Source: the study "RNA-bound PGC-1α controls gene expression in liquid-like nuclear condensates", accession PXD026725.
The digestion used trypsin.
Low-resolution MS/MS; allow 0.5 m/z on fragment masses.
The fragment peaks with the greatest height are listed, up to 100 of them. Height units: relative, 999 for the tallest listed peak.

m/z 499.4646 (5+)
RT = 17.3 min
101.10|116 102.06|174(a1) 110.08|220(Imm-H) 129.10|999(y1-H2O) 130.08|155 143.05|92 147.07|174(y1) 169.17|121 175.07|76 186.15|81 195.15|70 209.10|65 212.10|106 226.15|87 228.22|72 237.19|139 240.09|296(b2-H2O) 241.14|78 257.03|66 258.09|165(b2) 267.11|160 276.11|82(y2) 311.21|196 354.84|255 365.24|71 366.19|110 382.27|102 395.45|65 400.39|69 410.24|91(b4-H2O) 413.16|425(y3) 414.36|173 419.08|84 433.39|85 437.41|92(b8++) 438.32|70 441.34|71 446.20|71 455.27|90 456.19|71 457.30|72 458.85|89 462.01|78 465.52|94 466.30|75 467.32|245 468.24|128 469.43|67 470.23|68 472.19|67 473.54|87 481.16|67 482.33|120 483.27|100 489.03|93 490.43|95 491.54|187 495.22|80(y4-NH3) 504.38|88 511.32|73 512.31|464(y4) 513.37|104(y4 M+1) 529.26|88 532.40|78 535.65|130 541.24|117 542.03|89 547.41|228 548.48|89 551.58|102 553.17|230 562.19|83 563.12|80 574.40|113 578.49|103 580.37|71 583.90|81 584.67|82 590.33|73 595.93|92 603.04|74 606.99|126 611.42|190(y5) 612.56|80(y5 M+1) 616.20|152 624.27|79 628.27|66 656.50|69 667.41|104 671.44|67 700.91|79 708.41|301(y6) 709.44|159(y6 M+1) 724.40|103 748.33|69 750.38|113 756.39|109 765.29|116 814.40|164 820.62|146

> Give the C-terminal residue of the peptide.
Lysine, symbol K.

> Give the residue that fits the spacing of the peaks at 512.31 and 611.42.
The peaks are 99.11 apart, matching valine (V) with residue mass 99.07.

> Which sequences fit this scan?
EQAVKTESKKPQSSEQPVVHEK (firm)

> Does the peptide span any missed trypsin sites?
2, located after K5 and K9.